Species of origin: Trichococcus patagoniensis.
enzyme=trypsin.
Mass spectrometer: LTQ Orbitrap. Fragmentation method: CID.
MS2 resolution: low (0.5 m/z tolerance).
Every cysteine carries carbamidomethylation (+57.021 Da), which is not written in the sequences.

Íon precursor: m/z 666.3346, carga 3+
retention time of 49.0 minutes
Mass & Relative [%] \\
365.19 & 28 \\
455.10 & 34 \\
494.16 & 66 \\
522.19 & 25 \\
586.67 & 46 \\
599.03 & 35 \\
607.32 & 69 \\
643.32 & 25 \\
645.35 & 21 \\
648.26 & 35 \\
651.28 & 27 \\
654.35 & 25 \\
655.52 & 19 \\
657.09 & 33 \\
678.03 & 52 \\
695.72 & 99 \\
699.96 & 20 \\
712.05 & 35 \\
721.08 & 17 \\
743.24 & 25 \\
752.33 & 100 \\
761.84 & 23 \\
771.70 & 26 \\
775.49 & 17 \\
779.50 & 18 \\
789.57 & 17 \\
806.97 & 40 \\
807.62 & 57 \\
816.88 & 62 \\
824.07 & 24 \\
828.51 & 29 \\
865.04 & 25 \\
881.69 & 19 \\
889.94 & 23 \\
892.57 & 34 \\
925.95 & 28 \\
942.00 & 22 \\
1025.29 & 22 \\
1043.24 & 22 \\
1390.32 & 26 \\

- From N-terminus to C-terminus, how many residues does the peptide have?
  18 residues in total.

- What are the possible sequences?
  {"VNQIGSLTETFEAIEM[Oxidation]AK": "99%"}

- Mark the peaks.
  365.19 y(3); 494.16 y(4); 607.32 y(5); 678.03 y(6); 806.97 y(7); 643.32 y(11)++; 699.96 y(12)++; 771.70 y(14)++; 828.51 y(15)++; 892.57 y(16)++; 455.10 b(4); 599.03 b(6); 712.05 b(7); 1043.24 b(10); 522.19 b(10)++; 1390.32 b(13); 695.72 b(13)++; 752.33 b(14)++; 816.88 b(15)++; 925.95 b(17)++; 1025.29 b(10)-H2O; 586.67 b(11)-H2O++; 651.28 b(12)-H2O++; 743.24 y(13)++ or b(14)-H2O++

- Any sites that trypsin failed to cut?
  No site was missed.